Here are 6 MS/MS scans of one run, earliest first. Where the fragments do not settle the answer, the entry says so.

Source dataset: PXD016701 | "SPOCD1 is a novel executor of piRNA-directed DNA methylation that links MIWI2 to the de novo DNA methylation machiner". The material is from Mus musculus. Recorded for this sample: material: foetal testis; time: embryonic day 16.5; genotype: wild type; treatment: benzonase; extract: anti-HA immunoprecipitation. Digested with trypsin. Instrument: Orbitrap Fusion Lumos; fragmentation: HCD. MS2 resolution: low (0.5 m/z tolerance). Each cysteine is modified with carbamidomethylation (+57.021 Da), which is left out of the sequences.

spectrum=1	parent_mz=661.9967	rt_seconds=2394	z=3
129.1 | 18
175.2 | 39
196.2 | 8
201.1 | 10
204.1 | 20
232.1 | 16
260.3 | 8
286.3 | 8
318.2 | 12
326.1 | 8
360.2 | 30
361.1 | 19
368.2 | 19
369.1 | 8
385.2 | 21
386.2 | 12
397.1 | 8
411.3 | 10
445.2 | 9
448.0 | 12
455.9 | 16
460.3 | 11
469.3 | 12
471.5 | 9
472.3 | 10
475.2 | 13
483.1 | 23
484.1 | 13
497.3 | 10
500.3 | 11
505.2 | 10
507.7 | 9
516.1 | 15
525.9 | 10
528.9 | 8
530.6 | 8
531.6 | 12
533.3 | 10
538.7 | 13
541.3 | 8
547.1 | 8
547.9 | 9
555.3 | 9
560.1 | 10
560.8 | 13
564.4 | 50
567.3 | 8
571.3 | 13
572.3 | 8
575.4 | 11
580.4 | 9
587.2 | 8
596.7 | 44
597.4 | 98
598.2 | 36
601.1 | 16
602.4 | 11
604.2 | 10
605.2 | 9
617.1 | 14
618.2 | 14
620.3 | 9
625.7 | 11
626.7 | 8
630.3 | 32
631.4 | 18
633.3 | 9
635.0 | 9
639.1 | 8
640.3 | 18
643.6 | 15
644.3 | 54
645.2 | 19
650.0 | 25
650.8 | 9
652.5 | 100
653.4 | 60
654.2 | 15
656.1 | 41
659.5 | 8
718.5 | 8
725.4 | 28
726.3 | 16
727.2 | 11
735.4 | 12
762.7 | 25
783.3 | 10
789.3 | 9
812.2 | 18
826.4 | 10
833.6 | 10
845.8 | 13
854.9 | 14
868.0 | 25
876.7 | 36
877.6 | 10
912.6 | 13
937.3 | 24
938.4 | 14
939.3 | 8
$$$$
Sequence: CAEVAKHNLQNNESQLK selected as M+1 (0.90)
Mods: only the fixed ones
Assigned peaks: 876.7: y15++; 762.7: y13++; 204.1: a2+; 812.2: y14++; 232.1: b2+; 455.9: b8++; 475.2: y4+; 460.3: b4+; 604.2: y5+; 633.3: b11++; 260.3: y2+; 659.5: b6+; 587.2: y5-NH3+

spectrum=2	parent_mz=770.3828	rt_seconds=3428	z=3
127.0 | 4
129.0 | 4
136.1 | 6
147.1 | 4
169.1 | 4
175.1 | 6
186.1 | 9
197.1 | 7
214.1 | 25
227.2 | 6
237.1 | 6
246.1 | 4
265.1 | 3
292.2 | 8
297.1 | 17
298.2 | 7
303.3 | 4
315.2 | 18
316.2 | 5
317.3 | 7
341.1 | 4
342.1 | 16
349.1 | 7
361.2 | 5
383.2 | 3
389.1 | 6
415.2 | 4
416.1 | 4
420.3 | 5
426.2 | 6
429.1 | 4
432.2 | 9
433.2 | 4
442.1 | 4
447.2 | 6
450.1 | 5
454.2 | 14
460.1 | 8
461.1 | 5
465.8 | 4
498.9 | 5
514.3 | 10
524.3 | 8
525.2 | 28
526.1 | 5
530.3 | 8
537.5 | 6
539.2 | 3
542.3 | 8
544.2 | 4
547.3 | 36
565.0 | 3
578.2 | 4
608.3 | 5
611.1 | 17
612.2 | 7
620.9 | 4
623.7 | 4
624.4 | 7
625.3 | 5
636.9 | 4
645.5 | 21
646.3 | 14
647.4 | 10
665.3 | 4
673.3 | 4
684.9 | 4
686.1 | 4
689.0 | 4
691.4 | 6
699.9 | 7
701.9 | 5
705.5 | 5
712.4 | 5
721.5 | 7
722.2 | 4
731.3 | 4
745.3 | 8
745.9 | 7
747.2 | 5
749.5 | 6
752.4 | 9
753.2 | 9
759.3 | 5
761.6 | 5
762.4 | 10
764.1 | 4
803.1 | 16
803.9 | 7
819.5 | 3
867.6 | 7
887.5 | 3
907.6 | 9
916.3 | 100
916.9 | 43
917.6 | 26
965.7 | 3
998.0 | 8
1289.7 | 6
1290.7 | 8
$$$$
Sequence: VNTYPEDSLPDEEKSSTIKR selected as M+1 (0.99)
Mods: none
Assigned peaks: 916.3: y16++; 547.3: a5+; 214.1: b2+; 645.5: y11++; 315.2: b3+; 297.1: b3-H2O+; 611.1: y16+++; 803.1: y14++; 186.1: a2+; 745.3: b13++ or y13++; 460.1: b4-H2O+; 867.6: y15++; 175.1: y1+; 1289.7: y11+; 136.1: imm Y; 691.4: y6+; 701.9: y12++; 303.3: y2+

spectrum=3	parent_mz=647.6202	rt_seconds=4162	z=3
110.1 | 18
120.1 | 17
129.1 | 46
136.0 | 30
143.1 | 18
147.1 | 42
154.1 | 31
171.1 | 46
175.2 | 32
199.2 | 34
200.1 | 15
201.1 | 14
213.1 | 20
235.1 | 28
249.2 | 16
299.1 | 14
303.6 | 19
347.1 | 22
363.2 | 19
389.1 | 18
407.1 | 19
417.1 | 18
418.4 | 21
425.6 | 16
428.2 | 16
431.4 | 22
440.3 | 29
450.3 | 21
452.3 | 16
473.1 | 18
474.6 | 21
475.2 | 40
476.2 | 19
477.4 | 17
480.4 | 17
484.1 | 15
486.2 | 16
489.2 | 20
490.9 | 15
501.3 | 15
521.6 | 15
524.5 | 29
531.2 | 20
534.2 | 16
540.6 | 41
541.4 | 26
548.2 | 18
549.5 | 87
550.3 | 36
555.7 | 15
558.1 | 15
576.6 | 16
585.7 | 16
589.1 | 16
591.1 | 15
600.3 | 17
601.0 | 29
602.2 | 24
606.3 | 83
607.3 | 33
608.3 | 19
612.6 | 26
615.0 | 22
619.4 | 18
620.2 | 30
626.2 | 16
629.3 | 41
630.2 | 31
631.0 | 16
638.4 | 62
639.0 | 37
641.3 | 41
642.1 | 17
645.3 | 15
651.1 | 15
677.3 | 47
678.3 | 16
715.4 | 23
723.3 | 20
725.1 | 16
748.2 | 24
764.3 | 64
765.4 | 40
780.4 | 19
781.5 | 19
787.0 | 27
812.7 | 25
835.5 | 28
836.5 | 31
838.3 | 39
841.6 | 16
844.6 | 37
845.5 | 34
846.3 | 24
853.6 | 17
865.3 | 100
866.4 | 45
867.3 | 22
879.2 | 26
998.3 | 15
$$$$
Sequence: SM(ox)QMFHTPVTSAMQGDR selected as M+1 (0.85); SMQM(ox)FHTPVTSAMQGDR selected as M+1 (0.15)
Mods: oxidation on M2
Assigned peaks, assuming the first: 865.3: y8+; 606.3: y5+; 764.3: y7+; 677.3: y6+; 866.4: y8+ isotope; 765.4: y7+ isotope; 475.2: y4+; 607.3: y5+ isotope; 175.2: y1+; 440.3: b7++; 235.1: b2+; 347.1: y3+; 531.2: y10++; 363.2: b3+; 110.1: imm H; 120.1: imm F; 853.6: y15++; 678.3: y6+ isotope

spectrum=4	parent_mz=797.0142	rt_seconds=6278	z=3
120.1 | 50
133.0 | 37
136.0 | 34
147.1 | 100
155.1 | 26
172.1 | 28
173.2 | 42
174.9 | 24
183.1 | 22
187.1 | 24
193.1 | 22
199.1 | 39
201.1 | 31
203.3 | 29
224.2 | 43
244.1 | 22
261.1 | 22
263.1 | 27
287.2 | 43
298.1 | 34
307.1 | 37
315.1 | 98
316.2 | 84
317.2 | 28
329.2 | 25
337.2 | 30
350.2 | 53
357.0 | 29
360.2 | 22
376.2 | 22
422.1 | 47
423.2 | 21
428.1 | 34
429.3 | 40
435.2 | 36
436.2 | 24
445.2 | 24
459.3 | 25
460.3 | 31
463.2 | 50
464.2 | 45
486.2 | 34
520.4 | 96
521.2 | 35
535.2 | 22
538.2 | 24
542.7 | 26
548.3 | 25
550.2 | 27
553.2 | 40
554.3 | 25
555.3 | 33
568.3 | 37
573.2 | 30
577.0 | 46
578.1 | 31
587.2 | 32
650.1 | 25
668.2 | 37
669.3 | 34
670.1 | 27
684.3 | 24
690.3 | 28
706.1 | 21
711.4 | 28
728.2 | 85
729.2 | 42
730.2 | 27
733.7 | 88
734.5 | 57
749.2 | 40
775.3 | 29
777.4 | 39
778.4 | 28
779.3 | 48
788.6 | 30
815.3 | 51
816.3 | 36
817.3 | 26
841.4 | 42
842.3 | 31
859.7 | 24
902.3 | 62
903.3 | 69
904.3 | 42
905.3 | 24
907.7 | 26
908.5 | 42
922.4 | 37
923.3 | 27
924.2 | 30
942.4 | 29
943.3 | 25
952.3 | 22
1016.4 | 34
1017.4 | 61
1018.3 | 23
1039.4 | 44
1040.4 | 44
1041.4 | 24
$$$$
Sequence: SEQDLEGYPGCLPTICNFCK selected as M+1 (0.99)
Mods: only the fixed ones
Assigned peaks: 147.1: y1+; 733.7: y12++; 728.2: y5+; 815.3: y13++; 120.1: imm F; 1039.4: y8+; 729.2: y5+ isotope; 908.5: y15++; 841.4: y6+; 922.4: b8+; 307.1: y2+; 568.3: y4+; 136.0: imm Y; 460.3: b4+; 573.2: b5+; 942.4: y7+; 923.3: b8+ isotope; 550.2: y4-H2O+; 684.3: b6-H2O+

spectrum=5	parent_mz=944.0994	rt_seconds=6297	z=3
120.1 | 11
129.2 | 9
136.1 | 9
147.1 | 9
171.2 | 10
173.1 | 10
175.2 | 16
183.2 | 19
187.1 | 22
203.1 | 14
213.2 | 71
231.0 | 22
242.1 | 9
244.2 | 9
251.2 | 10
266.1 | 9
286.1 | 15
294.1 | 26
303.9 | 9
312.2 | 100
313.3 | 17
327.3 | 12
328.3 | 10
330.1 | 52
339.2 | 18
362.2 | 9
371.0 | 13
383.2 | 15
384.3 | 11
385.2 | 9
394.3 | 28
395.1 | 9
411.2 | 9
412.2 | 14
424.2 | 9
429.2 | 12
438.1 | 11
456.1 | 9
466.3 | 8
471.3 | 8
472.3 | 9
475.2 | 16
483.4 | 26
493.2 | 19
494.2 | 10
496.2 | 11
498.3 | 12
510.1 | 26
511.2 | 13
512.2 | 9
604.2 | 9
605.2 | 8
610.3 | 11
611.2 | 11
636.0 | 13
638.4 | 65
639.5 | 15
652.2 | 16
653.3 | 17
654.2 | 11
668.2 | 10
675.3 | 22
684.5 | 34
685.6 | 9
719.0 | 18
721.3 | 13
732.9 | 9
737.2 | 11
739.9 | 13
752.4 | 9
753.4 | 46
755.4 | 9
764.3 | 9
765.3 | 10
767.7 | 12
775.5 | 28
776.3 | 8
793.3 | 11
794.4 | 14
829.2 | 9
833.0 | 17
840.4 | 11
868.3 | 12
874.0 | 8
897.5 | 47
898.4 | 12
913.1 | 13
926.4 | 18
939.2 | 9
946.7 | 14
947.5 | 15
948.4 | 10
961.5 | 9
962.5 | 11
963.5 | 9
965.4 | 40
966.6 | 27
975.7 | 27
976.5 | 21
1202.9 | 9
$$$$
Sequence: ETVVSGPLGVEDIS(ph)PSMSPDDKSFTR (0.75); ETVVSGPLGVEDISPSMS(ph)PDDKSFTR (0.15)
Assigned peaks, assuming the first: 312.2: b3-H2O+; 638.4: y5+; 330.1: b3+; 897.5: y16-H3PO4++; 753.4: y6+; 965.4: y8+; 684.5: y12++; 775.5: b16-H3PO4++ or y14-H3PO4++; 966.6: y8+ isotope; 510.1: y4+; 231.0: b2+; 493.2: y4-NH3+; 175.2: y1+; 639.5: y5+ isotope; 868.3: y7+; 429.2: b4+; 840.4: b9+; 120.1: imm F; 765.3: b8-H2O+; 411.2: b4-H2O+

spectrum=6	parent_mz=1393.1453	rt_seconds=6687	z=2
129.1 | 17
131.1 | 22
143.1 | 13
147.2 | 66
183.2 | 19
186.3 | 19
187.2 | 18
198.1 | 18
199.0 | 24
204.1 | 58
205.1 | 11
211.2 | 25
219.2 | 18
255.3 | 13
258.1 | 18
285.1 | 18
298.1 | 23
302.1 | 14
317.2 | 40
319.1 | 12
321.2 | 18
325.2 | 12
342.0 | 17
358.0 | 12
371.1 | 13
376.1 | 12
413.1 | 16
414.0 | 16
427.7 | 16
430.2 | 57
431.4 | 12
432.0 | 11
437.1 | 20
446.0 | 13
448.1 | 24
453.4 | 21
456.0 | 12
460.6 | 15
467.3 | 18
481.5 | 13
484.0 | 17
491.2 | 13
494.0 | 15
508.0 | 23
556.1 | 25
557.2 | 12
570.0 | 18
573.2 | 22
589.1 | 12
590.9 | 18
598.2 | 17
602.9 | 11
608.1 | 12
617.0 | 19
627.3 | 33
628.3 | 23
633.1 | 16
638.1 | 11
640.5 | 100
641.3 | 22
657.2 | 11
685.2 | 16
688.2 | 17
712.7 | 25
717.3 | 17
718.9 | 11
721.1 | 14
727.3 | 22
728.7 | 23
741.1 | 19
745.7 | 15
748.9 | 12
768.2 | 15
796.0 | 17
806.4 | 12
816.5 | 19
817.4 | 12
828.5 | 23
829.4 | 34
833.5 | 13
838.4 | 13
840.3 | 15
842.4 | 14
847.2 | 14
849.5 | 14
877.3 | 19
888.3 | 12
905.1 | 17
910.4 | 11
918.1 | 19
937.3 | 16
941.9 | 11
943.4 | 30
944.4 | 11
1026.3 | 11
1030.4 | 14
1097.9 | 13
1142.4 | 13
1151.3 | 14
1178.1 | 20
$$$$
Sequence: GTGSQCPTSQSESNSFWDTSPLLLGK selected as M+1 (0.90)
Mods: only the fixed ones
Assigned peaks: 640.5: y6+; 147.2: y1+; 204.1: y2+; 430.2: y4+; 317.2: y3+; 943.4: y9+; 828.5: y8+; 641.3: y6+ isotope; 131.1: a2+; 727.3: y7+; 573.2: b6-H2O+; 198.1: b3-H2O+; 285.1: b4-H2O+; 688.2: b7+; 129.1: y1-H2O+; 413.1: b5-H2O+; 944.4: y9+ isotope